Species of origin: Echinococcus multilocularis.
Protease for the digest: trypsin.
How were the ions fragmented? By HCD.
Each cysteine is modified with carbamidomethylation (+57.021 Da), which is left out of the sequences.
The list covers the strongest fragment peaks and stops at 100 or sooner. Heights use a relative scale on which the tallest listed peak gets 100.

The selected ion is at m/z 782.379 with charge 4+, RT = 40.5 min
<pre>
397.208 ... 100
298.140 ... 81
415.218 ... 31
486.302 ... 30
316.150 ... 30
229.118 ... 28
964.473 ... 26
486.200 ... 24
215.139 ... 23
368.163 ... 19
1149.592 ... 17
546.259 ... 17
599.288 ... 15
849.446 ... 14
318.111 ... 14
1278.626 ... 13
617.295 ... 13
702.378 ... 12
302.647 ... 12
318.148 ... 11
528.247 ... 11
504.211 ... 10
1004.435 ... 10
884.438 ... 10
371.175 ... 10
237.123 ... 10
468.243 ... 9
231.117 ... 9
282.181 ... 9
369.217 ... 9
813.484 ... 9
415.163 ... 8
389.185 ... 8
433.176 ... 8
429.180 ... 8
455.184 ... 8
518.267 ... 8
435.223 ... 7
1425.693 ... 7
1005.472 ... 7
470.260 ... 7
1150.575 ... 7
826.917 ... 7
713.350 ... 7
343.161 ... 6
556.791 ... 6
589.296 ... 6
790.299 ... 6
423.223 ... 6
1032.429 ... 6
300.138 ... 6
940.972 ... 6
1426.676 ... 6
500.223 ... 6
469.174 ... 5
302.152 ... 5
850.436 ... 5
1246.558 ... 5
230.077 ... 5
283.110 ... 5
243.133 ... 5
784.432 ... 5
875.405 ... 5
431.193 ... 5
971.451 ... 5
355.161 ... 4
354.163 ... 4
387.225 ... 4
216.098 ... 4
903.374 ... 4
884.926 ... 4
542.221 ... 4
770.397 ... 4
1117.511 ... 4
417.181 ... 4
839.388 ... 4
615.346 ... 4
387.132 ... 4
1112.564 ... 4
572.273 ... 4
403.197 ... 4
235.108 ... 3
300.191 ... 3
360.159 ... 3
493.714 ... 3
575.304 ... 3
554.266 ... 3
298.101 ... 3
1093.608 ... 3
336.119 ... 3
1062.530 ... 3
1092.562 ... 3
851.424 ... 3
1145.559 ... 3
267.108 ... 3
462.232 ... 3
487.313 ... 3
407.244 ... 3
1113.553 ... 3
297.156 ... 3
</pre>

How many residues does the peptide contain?
Number of residues: 27.

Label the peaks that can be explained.
215.139  b2
343.161  int IDN
455.184  int STEH
462.232  int FEGK
486.302  y4
493.714  b9-H2O^2+
575.304  y10^2+
615.346  y5
702.378  y6
713.350  y12^2+
826.917  y14^2+
839.388  b8-H2O
849.446  y7
884.438  y15^2+
940.972  y16^2+
964.473  y8
971.451  y25^3+
1004.435  b9
1092.562  y9
1117.511  b10
1149.592  y10
1246.558  b11
1278.626  y11
1425.693  y12

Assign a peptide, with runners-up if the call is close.
#1 TLSTEHSTM[Oxidation]IEIDNLFEGKDFSEPLTR, 0.99

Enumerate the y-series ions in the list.
y4, y5, y6, y7, y8, y9, y10, y11, y12, y14, y15, y16 and y25.

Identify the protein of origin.
Endoplasmic reticulum chaperone BiP (GRP78, Q24895), residues 297 to 323; number of other genes with the same peptide: 1.

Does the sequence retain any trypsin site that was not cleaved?
1 missed, following K19.

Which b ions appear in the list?
b2, b9, b10 and b11.